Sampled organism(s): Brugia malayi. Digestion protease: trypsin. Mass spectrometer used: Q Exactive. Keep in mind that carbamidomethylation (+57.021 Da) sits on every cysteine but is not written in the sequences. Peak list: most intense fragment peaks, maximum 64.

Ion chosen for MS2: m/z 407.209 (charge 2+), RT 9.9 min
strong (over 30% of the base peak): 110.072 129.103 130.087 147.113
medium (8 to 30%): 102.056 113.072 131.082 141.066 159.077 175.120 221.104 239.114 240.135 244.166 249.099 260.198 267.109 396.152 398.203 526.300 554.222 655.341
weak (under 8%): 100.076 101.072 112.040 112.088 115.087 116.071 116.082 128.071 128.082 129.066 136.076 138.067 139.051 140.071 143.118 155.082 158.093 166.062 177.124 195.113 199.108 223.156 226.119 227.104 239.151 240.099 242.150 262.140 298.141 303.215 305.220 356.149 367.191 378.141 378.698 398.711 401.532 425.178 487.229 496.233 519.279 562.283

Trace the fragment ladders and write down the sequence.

The neutral mass is 812.403 Da for the 2+ precursor at m/z 407.209.

y ladder as read from the C-terminus, with water plus a proton (19.018) as the base:
y1 147.113: +128.095 = K
y2 260.198: +113.085 = L/I
y4 526.300: +266.102 = a gap that could be E + H
y5 655.341: +129.041 = E
The last y ion falls 158.07 short of MH+, which corresponds to a gap that could be A + S, or G + T

b series, N-terminal end first, starting from the mass of a proton (1.007):
b2 159.077: +158.070 = a gap that could be A + S, or G + T
b4 425.178: +266.101 = a gap that could be E + H
b5 554.222: +129.044 = E
(MH+ - H2O) less the final b ion: 241.18 = a gap that could be K + L/I

Joining the ladders at b 425.178 and y 526.300: 137.06 = H

Combined: (158.070 Da)EHELK. These steps give only the mass of each gap. L = Leu or Ile.

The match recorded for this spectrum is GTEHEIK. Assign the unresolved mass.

158.070 Da is GT, whose residues add up to 158.069.
Whole peptide: calculated 812.403 Da, measured 812.403.

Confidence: confident, 99%
Explained peaks: 147.113 = y1; 260.198 = y2; 526.300 = y4; 655.341 = y5; 378.698 = y6++; 159.077 = b2; 425.178 = b4; 554.222 = b5; 129.103 = y1-H2O; 130.087 = y1-NH3; 141.066 = b2-H2O; 131.082 = a2; 398.203 = prec-H2O++; 378.141 = internal EHE-H2O; 396.152 = internal EHE; 102.056 = imm E; 110.072 = imm H